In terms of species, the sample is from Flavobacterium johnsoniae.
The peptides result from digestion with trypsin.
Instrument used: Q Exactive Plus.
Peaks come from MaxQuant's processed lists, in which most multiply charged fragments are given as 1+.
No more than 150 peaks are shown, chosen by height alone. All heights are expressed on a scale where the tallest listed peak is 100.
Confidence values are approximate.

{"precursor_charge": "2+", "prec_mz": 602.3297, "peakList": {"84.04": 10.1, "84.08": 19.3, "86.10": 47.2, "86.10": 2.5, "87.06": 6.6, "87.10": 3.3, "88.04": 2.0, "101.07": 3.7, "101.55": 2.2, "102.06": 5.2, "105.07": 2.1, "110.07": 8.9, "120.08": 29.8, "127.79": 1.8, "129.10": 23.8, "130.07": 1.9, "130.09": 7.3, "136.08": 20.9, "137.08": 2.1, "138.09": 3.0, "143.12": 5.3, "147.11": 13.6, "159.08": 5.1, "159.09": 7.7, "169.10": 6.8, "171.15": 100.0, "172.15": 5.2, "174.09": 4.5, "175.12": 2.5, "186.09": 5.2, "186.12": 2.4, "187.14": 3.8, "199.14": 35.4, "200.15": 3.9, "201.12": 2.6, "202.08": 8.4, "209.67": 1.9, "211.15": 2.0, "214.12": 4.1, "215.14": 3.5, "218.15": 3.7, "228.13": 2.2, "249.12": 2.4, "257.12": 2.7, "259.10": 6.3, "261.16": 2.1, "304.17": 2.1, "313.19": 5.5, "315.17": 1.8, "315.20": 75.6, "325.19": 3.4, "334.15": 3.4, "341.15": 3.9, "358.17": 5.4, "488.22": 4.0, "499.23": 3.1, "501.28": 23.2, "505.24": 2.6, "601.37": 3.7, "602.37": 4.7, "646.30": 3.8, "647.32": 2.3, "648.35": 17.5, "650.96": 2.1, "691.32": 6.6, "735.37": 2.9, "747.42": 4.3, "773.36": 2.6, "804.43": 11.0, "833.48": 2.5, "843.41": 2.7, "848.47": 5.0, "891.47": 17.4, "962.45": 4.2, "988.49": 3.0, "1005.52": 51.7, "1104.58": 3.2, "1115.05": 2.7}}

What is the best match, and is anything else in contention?
VVNSGVFWPAK
Match confidence: 99%
Other possibilities: nothing close

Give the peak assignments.
imm(K-NH3)	84.08
imm(N)	87.06
imm(F)	120.08
y1-H2O	129.10
y1-NH3	130.09
y1	147.11
imm(W)	159.09
int(PA)	169.10
a2	171.15
a2 M+1	172.15
int(NS-CO)	174.09
int(VN-CO)	186.12
b2	199.14
b2 M+1	200.15
y2-NH3	201.12
int(NS)	202.08
int(VN)	214.12
y2	218.15
int(NSG)	259.10
int(GVF)	304.17
b3	313.19
y3	315.20
int(FW)	334.15
int(VNSG)	358.17
y4	501.28
y5	648.35
y6	747.42
y7	804.43
y8	891.47
y9-NH3	988.49
y9	1005.52
y10	1104.58

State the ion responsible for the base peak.
The peak at m/z 171.15 belongs to a2, i.e. the first 2 residues (VV), charge 1+, minus CO.